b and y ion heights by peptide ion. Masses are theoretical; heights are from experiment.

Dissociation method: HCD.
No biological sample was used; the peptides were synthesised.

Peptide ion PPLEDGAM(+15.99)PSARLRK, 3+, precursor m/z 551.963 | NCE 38
147.113	368	y1
195.113	263	b2
303.214	53	y2
308.197	158	b3
322.222	79	y5(2+)
414.264	315	y7(2+)
416.298	105	y3
437.239	184	b4
523.300	79	y9(2+)
551.811	868	y10(2+)
609.325	447	y11(2+)
643.436	26	y5
673.846	999	y12(2+)
680.325	289	b7
730.388	683	y13(2+)
778.914	368	y14(2+)
827.521	131	y7

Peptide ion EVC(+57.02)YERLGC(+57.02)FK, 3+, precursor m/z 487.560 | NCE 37
147.113	649	y1
229.118	50	b2
294.181	440	y2
390.713	220	y6(2+)
454.212	120	y3
455.234	460	y7(2+)
511.233	270	y4
536.766	999	y8(2+)
616.781	739	y9(2+)
624.317	160	y5
909.461	250	y7
1072.524	110	y8
1232.555	20	y9

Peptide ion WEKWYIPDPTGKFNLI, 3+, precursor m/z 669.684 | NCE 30
132.102	180	y1
245.186	80	y2
316.129	140	b2
397.187	40	b5(2+)
444.224	130	b3
445.261	999	y8(2+)
453.729	20	b6(2+)
502.774	20	y9(2+)
551.301	330	y10(2+)
607.843	30	y11(2+)
630.303	140	b4
634.392	40	y5
691.414	200	y6
792.461	190	y7
793.367	470	b5
846.461	30	y14(2+)
881.933	40	b14(2+)
889.514	879	y8
906.451	639	b6
938.475	50	b15(2+)
1004.541	120	y9
1101.594	370	y10
1118.531	90	b8

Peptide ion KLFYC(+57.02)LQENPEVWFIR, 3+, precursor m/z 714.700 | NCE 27
175.119	100	y1
242.186	50	b2
288.203	60	y2
311.179	20	y4(2+)
356.678	60	b5(2+)
360.713	20	y5(2+)
389.255	120	b3
413.220	40	b6(2+)
435.271	240	y3
473.761	869	y7(2+)
477.249	60	b7(2+)
530.782	60	y8(2+)
541.771	70	b8(2+)
552.318	160	b4
598.792	60	b9(2+)
621.351	629	y4
647.318	30	b10(2+)
711.840	30	b11(2+)
712.349	240	b5
720.419	539	y5
761.374	20	b12(2+)
825.433	280	b6
849.462	210	y6
854.414	20	b13(2+)
946.515	999	y7
953.491	220	b7
1060.557	170	y8
1082.534	220	b8
1189.600	90	y9
1196.577	310	b9
1317.659	20	y10
1422.672	20	b11

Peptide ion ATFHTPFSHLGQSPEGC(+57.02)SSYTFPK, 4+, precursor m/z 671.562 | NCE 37
147.113	300	y1
173.092	90	b2
229.113	30	b4(2+)
244.166	999	y2
391.234	230	y3
442.219	40	b12(3+)
457.219	180	b4
471.230	30	b13(3+)
492.282	210	y4
513.743	180	b9(2+)
558.267	370	b5
570.285	160	b10(2+)
598.796	110	b11(2+)
655.345	200	y5
662.825	290	b12(2+)
706.341	410	b13(2+)
742.377	220	y6
802.388	60	b7
819.389	60	b15(2+)
829.409	350	y7
847.900	40	b16(2+)
889.420	70	b8
989.440	70	y8
1026.479	90	b9
1046.461	150	y9
1139.563	40	b10

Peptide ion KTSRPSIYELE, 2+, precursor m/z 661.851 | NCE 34
148.060	869	y1
230.150	30	b2
261.145	849	y2
329.188	40	b6(2+)
385.730	130	b7(2+)
390.187	30	y3
467.261	360	b8(2+)
473.283	210	b4
531.783	999	b9(2+)
553.250	10	y4
588.325	310	b10(2+)
657.368	60	b6
770.452	320	b7
850.419	20	y7
933.515	300	b8
1062.558	939	b9
1093.552	120	y9
1175.642	70	b10
1194.600	200	y10

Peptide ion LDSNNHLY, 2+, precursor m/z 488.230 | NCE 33
182.081	330	y1
229.118	829	b2
295.165	90	y2
316.150	20	b3
341.151	50	b6(2+)
374.175	10	y6(2+)
397.693	30	b7(2+)
432.224	500	y3
544.236	30	b5
546.267	170	y4
660.310	140	y5
681.295	719	b6
747.342	909	y6
794.379	30	b7
862.369	999	y7

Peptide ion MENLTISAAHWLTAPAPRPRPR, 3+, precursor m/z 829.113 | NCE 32
175.119	20	y1
261.090	340	b2
272.172	60	y2
375.133	529	b3
473.788	40	y8(2+)
488.217	100	b4
509.307	30	y9(2+)
525.326	40	y4
559.831	50	y10(2+)
589.265	70	b5
616.373	100	y11(2+)
684.342	40	b12(2+)
702.349	10	b6
709.412	170	y12(2+)
777.942	240	y13(2+)
813.460	270	y14(2+)
848.979	280	y15(2+)
892.495	999	y16(2+)
946.569	20	y8
949.037	529	y17(2+)
999.561	759	y18(2+)
1056.103	130	y19(2+)
1113.124	150	y20(2+)
1118.654	30	y10
1177.646	40	y21(2+)

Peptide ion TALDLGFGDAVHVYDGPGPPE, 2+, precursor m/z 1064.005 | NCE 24
148.060	20	y1
173.092	90	b2
245.113	210	y2
286.176	50	b3
342.166	999	y3
399.187	70	y4
401.203	260	b4
496.240	370	y5
514.287	150	b5
553.262	430	y6
571.309	110	b6
668.289	190	y7
718.377	140	b7
775.398	50	b8
807.365	50	y16(2+)
816.389	20	b16(2+)
831.352	110	y8
863.907	80	y17(2+)
890.425	60	b9
893.426	180	b18(2+)
921.421	60	y18(2+)
930.420	50	y9
941.952	250	b19(2+)
961.463	40	b10
977.963	140	y19(2+)
990.479	70	b20(2+)
1060.531	100	b11
1067.479	200	y10
1166.548	50	y11
1197.590	60	b12
1237.585	70	y12
1296.658	110	b13
1352.612	70	y13
1409.633	220	y14
1459.722	140	b14
1556.702	80	y15
1574.749	190	b15
1613.723	230	y16
1631.770	150	b16
1726.807	40	y17
1728.823	30	b17
1785.844	210	b18

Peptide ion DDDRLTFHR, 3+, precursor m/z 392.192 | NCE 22
156.593	90	y2(2+)
175.119	160	y1
230.127	160	y3(2+)
231.061	140	b2
251.598	60	b4(2+)
280.651	100	y4(2+)
308.140	30	b5(2+)
312.178	460	y2
337.193	10	y5(2+)
346.088	20	b3
358.664	130	b6(2+)
415.243	180	y6(2+)
459.246	689	y3
472.757	999	y7(2+)
500.728	20	b8(2+)
502.189	190	b4
530.270	589	y8(2+)
560.294	190	y4
615.273	220	b5
673.378	10	y5
716.321	180	b6
863.389	40	b7

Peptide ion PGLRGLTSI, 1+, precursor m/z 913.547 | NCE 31
155.081	130	b2
268.166	220	b3
424.267	999	b4
481.288	120	b5
594.372	160	b6
646.388	120	y6
695.420	70	b7
759.472	110	y7
782.452	310	b8
816.494	110	y8